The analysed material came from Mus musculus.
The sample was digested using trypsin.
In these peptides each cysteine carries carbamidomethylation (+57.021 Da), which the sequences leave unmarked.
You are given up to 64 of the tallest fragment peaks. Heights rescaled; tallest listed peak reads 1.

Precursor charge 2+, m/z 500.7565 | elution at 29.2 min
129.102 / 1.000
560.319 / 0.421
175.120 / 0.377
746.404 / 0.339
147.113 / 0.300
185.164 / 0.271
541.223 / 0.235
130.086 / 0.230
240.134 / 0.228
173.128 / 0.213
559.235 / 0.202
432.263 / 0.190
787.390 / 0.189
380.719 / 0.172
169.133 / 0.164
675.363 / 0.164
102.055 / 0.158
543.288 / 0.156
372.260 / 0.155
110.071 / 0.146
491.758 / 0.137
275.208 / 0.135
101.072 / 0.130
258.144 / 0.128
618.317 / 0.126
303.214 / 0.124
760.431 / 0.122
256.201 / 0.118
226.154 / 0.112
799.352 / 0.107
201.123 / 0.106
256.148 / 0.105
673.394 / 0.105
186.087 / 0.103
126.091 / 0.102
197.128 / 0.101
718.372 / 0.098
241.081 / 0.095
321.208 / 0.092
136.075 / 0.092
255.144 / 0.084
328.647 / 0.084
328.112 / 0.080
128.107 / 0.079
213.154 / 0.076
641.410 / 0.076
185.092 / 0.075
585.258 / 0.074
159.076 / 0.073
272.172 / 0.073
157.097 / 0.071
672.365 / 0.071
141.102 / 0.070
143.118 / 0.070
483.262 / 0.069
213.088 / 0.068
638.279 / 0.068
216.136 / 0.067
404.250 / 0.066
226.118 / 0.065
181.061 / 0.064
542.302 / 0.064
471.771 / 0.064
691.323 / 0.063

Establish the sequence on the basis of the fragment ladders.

The 2+ precursor at m/z 500.7565 corresponds to a neutral mass of 999.498 Da.

Start at 19.018 (water plus a proton) and follow the y series from the C-terminus:
y1 147.113: +128.095 = K
y2 303.214: +156.101 = R
y3 432.263: +129.049 = E
y4 560.319: +128.056 = Q
y5 673.394: +113.075 = L/I
y6 760.431: +87.037 = S
Subtracting the last y ion from MH+: 240.07 = a gap that this step does not resolve

b-ion series, N-terminus onward, starting at 1.007 (a proton):
b? 241.081: +240.074 = a gap that this step does not resolve
b? 328.112: +87.031 = S

Combined: [240.074]SLQERK. These steps give only the mass of each gap. L = Leu or Ile.

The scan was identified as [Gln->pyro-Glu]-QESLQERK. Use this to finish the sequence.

240.074 = [Gln->pyro-Glu]-QE (calculated 240.075)
Whole peptide: calculated 999.499 Da, measured 999.498.

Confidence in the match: confident, 99%
Annotation: 101.072 = immonium Q, 102.055 = immonium E, 129.102 = y1-H2O+, 130.086 = y1-NH3+, 147.113 = y1+, 213.088 = a2+, 241.081 = b2+, 303.214 = y2+, 328.112 = b3+, 380.719 = y6++, 432.263 = y3+, 491.758 = prec-H2O++, 542.302 = y4-H2O+, 543.288 = y4-NH3+, 560.319 = y4+, 673.394 = y5+, 760.431 = y6+